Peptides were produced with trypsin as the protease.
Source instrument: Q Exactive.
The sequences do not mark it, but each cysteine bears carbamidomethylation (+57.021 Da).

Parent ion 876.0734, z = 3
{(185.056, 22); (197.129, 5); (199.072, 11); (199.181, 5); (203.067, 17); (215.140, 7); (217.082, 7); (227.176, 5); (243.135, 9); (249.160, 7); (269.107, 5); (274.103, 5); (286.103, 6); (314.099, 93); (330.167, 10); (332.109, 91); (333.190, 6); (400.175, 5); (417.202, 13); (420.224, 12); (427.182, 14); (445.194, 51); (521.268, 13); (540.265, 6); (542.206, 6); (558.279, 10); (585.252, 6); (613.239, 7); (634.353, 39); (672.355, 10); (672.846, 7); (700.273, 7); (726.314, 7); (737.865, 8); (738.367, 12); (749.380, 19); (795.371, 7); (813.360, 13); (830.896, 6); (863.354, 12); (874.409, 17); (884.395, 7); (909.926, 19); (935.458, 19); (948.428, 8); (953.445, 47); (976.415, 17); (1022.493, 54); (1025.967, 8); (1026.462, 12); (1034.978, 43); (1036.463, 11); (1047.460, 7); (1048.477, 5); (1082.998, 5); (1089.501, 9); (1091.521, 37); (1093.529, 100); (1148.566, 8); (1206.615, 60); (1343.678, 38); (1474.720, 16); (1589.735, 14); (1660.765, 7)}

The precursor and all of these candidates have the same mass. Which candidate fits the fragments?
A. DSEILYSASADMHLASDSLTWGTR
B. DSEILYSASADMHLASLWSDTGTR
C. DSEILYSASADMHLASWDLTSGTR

C, namely DSEILYSASADMHLASWDLTSGTR.

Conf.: 99%
Fragment ions: b2-H2O (185.056); internal LT-H2O (197.129); internal SE-H2O (199.072); internal IL-CO (199.181); b2 (203.067); internal LT (215.140); internal SE (217.082); internal IL (227.176); internal EI (243.135); internal MH (269.107); internal SAD (274.103); b3-H2O (314.099); internal SEI (330.167); b3 (332.109); y3 (333.190); a4 (417.202); y4 (420.224); b4-H2O (427.182); b4 (445.194); y5 (521.268); b5-H2O (540.265); b5 (558.279); y6 (634.353); y13^2+ (737.865); y13^2+ 13C (738.367); y7 (749.380); y14^2+ (795.371); y15^2+ (830.896); y16^2+ (874.409); y17^2+ (909.926); y8 (935.458); b9-H2O (948.428); y18^2+ (953.445); y9 (1022.493); y19-H2O^2+ (1025.967); y19-NH3^2+ (1026.462); y19^2+ (1034.978); y20-NH3^2+ (1082.998); y20^2+ (1091.521); y10 (1093.529); y11 (1206.615); y12 (1343.678); y13 (1474.720); y14 (1589.735); y15 (1660.765)